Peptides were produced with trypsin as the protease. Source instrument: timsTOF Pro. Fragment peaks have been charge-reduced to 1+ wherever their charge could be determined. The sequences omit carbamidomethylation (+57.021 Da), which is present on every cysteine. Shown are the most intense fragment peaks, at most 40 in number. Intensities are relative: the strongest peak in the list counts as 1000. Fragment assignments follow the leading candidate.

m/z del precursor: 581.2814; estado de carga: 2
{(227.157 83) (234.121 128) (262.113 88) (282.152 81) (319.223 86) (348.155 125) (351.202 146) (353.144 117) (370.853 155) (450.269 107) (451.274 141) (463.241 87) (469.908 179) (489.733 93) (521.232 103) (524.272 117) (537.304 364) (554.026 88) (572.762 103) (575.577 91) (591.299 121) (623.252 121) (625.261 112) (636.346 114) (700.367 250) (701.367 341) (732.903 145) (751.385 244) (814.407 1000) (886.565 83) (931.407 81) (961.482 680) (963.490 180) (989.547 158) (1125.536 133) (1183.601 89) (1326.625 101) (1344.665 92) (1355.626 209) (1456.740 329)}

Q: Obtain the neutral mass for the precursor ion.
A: That works out to 1160.548 Da: (m/z − 1.00728) × 2.

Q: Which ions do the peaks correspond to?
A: 351.202 is y3; 450.269 is y4; 537.304 is y5; 700.367 is y6; 814.407 is y7; 961.482 is y8; 348.155 is b3; 625.261 is b5; 572.762 is parent-NH3++

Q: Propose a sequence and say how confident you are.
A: AEFNYSVGFK (confidence 0.99)

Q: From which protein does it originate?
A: Amyloid beta A4 precursor protein-binding family B member 1-interacting protein (APBB1IP, Q7Z5R6), residues 41 to 50.

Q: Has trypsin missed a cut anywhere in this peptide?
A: No missed cleavages.